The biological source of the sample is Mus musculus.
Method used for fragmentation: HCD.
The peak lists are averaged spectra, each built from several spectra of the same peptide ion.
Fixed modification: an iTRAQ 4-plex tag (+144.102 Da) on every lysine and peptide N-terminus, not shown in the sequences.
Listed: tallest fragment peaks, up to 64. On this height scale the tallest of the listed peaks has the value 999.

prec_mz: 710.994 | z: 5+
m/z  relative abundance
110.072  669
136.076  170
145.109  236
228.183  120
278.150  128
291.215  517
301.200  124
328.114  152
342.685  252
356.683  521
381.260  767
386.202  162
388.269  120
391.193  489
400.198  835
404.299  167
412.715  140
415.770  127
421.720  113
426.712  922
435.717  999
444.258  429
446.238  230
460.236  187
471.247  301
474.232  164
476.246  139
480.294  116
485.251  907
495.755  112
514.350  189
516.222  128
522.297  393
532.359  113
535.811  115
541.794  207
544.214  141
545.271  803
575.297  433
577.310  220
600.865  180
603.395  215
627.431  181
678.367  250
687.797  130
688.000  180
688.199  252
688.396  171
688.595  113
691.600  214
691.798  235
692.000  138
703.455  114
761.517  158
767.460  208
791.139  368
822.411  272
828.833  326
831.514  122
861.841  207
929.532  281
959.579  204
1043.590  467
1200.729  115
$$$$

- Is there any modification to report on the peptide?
  Yes, the peptide is modified: phosphorylation on S24.

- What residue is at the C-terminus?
  K, that is, lysine.

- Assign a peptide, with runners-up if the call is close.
  AVEMHSAVIAAVKPLSSSSVLQES(ph)PTKK
Assignment confidence: 98%

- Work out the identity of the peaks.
  435.717 [b7++]; 426.712 [b7-H2O++]; 485.251 [b8++]; 400.198 [b6++]; 381.260 [y4++]; 110.072 [immonium H]; 356.683 [b5++]; 291.215 [y1]; 391.193 [b6-H2O++]; 575.297 [b4]; 444.258 [b3]; 929.532 [y15-H3PO4++]; 145.109 [tag ion]; 577.310 [b10++]; 541.794 [b9++]; 959.579 [y6-H3PO4]; 514.350 [int(AAVK)]; 600.865 [y8-H3PO4++]; 761.517 [y4]; 476.246 [b8-H2O++]; 415.770 [y5-H3PO4++]; 480.294 [y6-H3PO4++]; 1200.729 [y8-H3PO4]